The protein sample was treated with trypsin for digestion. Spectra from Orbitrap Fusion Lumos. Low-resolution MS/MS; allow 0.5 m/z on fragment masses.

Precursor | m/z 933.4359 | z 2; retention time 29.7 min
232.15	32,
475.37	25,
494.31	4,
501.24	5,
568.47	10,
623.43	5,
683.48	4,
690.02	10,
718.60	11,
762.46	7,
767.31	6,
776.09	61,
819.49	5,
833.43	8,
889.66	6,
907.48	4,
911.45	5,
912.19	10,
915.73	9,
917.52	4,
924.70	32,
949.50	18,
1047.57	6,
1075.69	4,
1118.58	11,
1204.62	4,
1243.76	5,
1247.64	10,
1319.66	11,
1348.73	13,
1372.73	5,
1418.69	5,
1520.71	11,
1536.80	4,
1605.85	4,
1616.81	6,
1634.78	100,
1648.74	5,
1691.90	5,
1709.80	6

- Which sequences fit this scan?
  #1 SIDNATEADAVREFDGR (high)

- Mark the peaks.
  1634.78 b15; 776.09 y14²⁺; 232.15 y2; 924.70 precursor-H2O²⁺; 475.37 y8²⁺; 949.50 y8; 1348.73 y12-NH3; 1118.58 y10-NH3; 568.47 y10²⁺; 1247.64 y11-NH3; 833.43 y15²⁺; 762.46 y6-NH3; 1047.57 y9-NH3; 1616.81 b15-H2O; 1243.76 b12; 1418.69 y13-H2O; 1648.74 y15-NH3; 501.24 b5; 1691.90 b16; 1372.73 b13; 623.43 y5; 683.48 y12²⁺; 917.52 b9; 494.31 y4

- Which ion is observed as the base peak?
  m/z 1634.78 is identified as b15, representing the first 15 residues (SIDNATEADAVREFD), charge 1+.

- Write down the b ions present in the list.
  b5, b9, b12, b13, b15 and b16.